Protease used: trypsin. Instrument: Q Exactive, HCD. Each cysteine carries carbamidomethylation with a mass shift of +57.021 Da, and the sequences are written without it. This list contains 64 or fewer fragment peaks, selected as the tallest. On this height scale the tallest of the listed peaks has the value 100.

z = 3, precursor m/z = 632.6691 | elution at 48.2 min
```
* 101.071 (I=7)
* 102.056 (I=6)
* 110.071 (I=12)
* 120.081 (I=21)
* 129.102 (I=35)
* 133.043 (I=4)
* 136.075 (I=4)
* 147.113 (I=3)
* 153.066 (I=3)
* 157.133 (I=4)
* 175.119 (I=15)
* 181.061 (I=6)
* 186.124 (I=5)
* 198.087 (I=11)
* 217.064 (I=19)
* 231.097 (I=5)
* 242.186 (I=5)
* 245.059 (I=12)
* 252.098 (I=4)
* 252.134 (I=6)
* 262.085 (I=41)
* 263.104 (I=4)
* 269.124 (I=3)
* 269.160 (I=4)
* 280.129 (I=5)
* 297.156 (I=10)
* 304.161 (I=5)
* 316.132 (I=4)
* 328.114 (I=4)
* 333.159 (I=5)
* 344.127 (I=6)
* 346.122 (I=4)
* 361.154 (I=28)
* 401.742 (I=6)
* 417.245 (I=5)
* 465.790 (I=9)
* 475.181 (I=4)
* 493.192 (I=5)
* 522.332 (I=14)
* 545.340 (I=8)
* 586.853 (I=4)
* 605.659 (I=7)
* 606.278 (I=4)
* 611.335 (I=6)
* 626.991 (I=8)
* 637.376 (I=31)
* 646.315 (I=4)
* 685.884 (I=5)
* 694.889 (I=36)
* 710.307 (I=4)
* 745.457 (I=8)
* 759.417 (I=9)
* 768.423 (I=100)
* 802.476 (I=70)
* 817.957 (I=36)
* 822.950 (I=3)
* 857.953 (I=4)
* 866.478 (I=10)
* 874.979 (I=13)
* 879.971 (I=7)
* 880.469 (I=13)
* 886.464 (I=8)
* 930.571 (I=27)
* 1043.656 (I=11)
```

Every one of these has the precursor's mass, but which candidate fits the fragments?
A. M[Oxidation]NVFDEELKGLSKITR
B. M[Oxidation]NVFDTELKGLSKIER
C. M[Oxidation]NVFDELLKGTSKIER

It's B: M[Oxidation]NVFDTELKGLSKIER. Matched b and y fragment ions: 8 for A, 19 for B and 11 for C.

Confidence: high
Peak annotations: y13^2 768.423, y7 802.476, b2 262.085, y12^2 694.889, y14^2 817.957, y11^2 637.376, b3 361.154, y8 930.571, Imm-F 120.081, y1 175.119, y9^2 522.332, y15^2 874.979, b2-17 245.059, y9 1043.656, b2-64 198.087, b3-64 297.156, y8^2 465.790, y13-18^2 759.417, y6 745.457, precursor-17^3 626.991, y4 545.340, precursor-64^3 611.335, y7^2 401.742, Imm-E 102.056, b3-17 344.127, int FDTE 493.192, y3 417.245, a3 333.159, int TE 231.097, int KG 186.124, y12-18^2 685.884, int LK 242.186, y2 304.161, int DTE-18 328.114, int FD 263.104, int DTE 346.122, y10^2 586.853